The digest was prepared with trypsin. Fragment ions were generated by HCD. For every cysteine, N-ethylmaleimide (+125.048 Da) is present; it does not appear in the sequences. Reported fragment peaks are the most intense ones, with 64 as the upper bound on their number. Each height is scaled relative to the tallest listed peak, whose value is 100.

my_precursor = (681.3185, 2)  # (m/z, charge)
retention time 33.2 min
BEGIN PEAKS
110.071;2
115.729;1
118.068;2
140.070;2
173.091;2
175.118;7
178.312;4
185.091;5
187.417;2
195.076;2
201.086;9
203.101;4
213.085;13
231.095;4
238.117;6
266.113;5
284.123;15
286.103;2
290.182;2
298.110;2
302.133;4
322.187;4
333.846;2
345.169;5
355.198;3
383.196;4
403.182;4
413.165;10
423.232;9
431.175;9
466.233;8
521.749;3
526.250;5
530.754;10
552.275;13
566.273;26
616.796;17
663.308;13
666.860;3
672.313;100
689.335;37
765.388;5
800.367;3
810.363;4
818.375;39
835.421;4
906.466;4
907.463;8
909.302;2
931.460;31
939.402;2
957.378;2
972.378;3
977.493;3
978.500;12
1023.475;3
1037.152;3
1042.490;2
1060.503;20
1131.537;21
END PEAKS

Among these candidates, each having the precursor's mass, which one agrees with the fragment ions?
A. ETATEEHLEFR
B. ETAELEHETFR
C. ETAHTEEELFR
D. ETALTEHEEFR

Chosen: B (ETAELEHETFR). Count the b and y ions that match: 10 for A, 19 for B, 9 for C and 9 for D.

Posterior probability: 0.99
Assignments:
H immonium: 110.071
internal TA: 173.091
y1: 175.118
internal AE: 201.086
a2: 203.101
b2-H2O: 213.085
b2: 231.095
b3-H2O: 284.123
b3: 302.133
y2: 322.187
y5²⁺: 345.169
a4: 403.182
b4-H2O: 413.165
y3: 423.232
b4: 431.175
y7²⁺: 466.233
y8-H2O²⁺: 521.749
b5-H2O: 526.250
y8²⁺: 530.754
y4: 552.275
y9²⁺: 566.273
y10²⁺: 616.796
prec-H2O²⁺: 672.313
y5: 689.335
y6-H2O: 800.367
b7: 810.363
y6: 818.375
y7: 931.460
b8: 939.402
y8-H2O: 1042.490
y8: 1060.503
y9: 1131.537